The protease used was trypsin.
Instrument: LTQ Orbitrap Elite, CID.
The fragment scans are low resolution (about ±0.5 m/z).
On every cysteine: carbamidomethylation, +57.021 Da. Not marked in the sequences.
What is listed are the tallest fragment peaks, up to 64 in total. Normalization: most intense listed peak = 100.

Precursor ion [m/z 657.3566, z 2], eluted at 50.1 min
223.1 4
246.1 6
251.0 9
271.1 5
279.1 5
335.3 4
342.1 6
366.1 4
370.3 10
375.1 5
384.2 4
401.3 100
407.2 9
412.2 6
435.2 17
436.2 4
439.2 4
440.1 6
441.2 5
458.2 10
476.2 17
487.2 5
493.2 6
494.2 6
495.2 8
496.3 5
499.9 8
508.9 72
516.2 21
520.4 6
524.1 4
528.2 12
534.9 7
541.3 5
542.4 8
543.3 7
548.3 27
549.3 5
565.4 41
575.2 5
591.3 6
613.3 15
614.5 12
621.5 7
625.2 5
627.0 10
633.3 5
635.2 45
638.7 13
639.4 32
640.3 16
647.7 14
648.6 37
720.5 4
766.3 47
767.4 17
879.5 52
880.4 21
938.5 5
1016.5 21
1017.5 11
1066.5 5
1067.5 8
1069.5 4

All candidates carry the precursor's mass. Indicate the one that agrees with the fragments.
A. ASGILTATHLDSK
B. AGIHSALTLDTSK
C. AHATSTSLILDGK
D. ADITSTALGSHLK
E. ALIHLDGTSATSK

E, that is, ALIHLDGTSATSK. Matching the b and y ions to the spectrum gives 6 for A, 3 for B, 1 for C, 4 for D and 13 for E.

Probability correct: 0.99
Fragment matches: 335.3 y3+ | 407.2 a4+ | 435.2 b4+ | 436.2 b4+ 13C | 476.2 y5-NH3+ | 493.2 y5+ | 499.9 y10-H2O++ | 508.9 y10++ | 520.4 a5+ | 548.3 b5+ | 549.3 b5+ 13C | 565.4 y11++ | 633.3 y7-H2O+ | 648.6 precursor-H2O++ | 720.5 b7+ | 766.3 y8+ | 767.4 y8+ 13C | 879.5 y9+ | 880.4 y9+ 13C | 1016.5 y10+ | 1017.5 y10+ 13C